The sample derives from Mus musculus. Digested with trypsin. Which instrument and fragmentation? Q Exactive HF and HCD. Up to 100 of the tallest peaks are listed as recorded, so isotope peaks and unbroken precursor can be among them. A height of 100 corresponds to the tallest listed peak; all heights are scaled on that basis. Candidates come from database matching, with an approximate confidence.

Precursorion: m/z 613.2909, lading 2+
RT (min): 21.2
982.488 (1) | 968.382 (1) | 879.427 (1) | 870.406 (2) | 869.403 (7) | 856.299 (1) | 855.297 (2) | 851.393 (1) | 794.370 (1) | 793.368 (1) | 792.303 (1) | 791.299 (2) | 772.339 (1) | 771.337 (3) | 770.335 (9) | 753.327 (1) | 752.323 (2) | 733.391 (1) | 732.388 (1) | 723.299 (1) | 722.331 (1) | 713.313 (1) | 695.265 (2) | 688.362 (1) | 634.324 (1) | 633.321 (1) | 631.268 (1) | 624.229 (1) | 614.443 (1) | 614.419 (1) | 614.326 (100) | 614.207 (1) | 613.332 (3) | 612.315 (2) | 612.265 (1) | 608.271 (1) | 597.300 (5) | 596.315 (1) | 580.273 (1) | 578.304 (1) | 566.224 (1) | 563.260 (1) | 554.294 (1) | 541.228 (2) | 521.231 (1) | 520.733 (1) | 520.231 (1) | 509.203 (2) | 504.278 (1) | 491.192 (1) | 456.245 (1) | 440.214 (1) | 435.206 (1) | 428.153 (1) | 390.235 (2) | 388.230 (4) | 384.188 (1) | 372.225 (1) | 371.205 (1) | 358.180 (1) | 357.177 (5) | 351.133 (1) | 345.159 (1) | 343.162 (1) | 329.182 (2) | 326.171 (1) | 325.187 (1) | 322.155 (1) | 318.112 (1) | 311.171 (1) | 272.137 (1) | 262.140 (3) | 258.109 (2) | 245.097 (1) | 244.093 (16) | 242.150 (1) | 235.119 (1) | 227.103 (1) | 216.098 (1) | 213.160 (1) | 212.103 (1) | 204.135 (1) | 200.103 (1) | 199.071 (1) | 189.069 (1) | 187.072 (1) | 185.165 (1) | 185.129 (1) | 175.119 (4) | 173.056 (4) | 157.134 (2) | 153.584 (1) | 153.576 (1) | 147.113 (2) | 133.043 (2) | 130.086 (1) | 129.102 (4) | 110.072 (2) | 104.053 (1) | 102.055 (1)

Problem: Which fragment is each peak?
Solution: 147.113 is y1 | 262.140 is y2 | 390.235 is y3 | 541.228 is y4 | 713.313 is y6 | 770.335 is y7 | 869.403 is y8 | 435.206 is y8++ | 982.488 is y9 | 173.056 is b2 | 244.093 is b3 | 357.177 is b4 | 456.245 is b5 | 129.102 is y1-H2O | 130.086 is y1-NH3 | 372.225 is y3-H2O | 752.323 is y7-H2O | 851.393 is y8-H2O | 216.098 is a3 | 329.182 is a4 | 157.134 is internal AI-CO | 185.129 is internal AI | 185.165 is internal IV-CO | 213.160 is internal IV | 242.150 is internal GAI | 351.133 is internal AC(triox)K | 245.097 is b3 M+1 | 358.180 is b4 M+1 | 753.327 is y7-H2O M+1 | 771.337 is y7 M+1 | 772.339 is y7 M+2 | 870.406 is y8 M+1

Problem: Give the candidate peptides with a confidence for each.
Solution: DGAIVGTAC(triox)KDK
Conf.: highly likely, 90%

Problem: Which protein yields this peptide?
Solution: Coronin-7 (Coro7, Q9D2V7), residues 179 to 190 (not unique: other genes encoding it, 1).

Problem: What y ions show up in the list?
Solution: y1, y2, y3, y4, y6, y7, y8 and y9.

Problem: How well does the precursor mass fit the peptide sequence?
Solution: +1.3 ppm, based on a calculated m/z of 613.2901.

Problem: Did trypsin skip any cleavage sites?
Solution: 1: after K10.